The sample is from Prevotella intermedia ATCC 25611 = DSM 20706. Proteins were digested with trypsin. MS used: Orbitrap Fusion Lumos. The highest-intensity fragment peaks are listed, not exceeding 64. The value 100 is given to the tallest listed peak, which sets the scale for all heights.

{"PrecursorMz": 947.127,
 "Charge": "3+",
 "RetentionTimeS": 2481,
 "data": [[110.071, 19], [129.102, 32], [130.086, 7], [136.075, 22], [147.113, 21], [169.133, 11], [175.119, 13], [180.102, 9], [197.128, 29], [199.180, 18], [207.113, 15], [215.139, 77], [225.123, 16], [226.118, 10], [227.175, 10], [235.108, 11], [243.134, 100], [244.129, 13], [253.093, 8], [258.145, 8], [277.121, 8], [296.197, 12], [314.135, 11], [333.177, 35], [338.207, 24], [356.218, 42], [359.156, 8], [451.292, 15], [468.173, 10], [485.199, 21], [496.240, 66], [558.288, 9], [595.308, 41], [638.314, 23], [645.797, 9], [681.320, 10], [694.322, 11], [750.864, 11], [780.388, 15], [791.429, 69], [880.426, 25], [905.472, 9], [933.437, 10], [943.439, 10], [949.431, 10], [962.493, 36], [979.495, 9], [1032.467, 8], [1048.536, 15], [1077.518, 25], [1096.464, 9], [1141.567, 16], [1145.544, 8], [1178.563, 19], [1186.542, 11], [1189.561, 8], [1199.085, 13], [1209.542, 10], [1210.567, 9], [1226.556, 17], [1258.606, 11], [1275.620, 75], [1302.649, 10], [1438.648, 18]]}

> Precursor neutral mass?
Evaluating 3 × (m/z − 1.00728) gives 2838.359 Da.

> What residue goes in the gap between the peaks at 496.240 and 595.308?
Peak-to-peak difference 99.068; matches valine (V), residue mass 99.068.

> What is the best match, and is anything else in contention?
ELLLM(ox)SGVDKAEVM(diox)PTDGNPVVYGEK [90%]

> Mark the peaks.
m/z 243.134: b2
m/z 215.139: a2
m/z 1275.620: y12
m/z 791.429: y7
m/z 496.240: y4
m/z 356.218: b3
m/z 595.308: y5
m/z 962.493: y9
m/z 333.177: y3
m/z 129.102: y1-H2O
m/z 197.128: internal-PV
m/z 1077.518: y10
m/z 338.207: b3-H2O
m/z 638.314: y12 2+
m/z 136.075: immonium Y
m/z 485.199: internal-PTDGN
m/z 147.113: y1
m/z 1178.563: y11
m/z 1438.648: y13
m/z 199.180: internal-LL-CO
m/z 225.123: b2-H2O
m/z 451.292: b4-H2O
m/z 244.129: internal-DK
m/z 296.197: internal-PVV
m/z 169.133: internal-PV-CO
m/z 314.135: internal-PTD
m/z 227.175: internal-LL
m/z 1302.649: b12
m/z 905.472: y8
m/z 359.156: internal-SGVD
m/z 258.145: y2-H2O
m/z 130.086: y1-NH3

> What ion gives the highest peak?
At m/z 243.134 the ion is b2, which denotes the first 2 residues (EL), charge 1+.